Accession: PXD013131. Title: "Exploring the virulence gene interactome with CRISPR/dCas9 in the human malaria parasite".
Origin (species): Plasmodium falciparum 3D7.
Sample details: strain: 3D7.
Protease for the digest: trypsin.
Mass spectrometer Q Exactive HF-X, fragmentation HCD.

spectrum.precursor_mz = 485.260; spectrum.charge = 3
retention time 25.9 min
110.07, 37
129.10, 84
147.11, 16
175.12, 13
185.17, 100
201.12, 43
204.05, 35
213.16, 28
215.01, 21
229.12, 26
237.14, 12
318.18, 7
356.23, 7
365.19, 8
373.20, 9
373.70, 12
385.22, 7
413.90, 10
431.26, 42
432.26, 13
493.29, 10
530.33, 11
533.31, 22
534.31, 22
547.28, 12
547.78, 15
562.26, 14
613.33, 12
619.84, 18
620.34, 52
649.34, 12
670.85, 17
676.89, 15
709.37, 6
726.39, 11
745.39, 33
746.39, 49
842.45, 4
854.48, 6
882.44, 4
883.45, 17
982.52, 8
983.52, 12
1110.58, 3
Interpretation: IDLEEKNINHTK
Conf.: 0.99
Modifications: none | Matched intensity: 34% | Cleavages seen: 7 of 11 | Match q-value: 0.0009 | Precursor neutral mass: 1452.758 Da | Stretches of unproven order: L3-E4, N7-N9, H10-T11
Identified fragments: {"immonium H": 110.07, "y1-H2O": 129.10, "y1": 147.11, "a2": 201.12, "b2": 229.12, "internal KNI": 356.23, "internal INH": 365.19, "y3": 385.22, "y9-H2O^2+": 547.78, "y10^2+": 613.33, "y11^2+": 670.85, "y6-NH3": 709.37, "y6": 726.39, "y7": 854.48, "y8": 983.52}